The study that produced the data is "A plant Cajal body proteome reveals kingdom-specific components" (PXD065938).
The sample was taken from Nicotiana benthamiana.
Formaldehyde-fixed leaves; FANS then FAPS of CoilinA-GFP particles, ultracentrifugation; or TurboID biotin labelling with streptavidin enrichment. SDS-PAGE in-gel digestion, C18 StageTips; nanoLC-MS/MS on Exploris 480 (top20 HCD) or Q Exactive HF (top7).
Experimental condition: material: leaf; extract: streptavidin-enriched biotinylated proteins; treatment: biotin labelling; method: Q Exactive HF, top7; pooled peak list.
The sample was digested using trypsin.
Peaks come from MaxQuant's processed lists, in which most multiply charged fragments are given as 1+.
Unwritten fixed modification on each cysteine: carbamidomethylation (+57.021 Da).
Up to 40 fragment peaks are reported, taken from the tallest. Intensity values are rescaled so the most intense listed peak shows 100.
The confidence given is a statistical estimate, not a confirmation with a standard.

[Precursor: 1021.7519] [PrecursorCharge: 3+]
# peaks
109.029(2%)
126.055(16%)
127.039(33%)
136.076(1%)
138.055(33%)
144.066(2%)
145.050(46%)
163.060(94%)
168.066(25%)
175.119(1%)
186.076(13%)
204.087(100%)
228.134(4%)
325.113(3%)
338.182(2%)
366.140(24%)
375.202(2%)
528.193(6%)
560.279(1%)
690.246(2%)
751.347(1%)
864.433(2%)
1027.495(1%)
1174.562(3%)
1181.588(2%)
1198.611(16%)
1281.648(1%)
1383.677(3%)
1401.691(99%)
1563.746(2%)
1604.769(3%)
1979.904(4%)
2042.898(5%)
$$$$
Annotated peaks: 228.134 b2 +IN | 375.202 b3 +F | 138.055 HexNAc fragment oxonium | 144.066 HexNAc fragment oxonium | 168.066 HexNAc-2H2O oxonium | 186.076 HexNAc-H2O oxonium | 204.087 HexNAc oxonium | 366.140 HexHexNAc oxonium | 528.193 Hex2HexNAc oxonium | 1198.611 Y0 | 1401.691 Y1 | 1604.769 Y2 | 136.076 imm(Y)
Peptide matches:
- INFYLN[+1864.6342]GTEK | good
Modified residues: an N-glycan of composition HexNAc2Hex9 on N6 | Monoisotopic mass: 3062.2372 Da | Precursor mass error: -1.1 ppm | Share of listed intensity explained: 60% | Backbone bonds with an ion: 2 of 9 | Precursor neutral mass: 3062.234 Da | Residues the ladder does not order: I1-N2, Y4-K10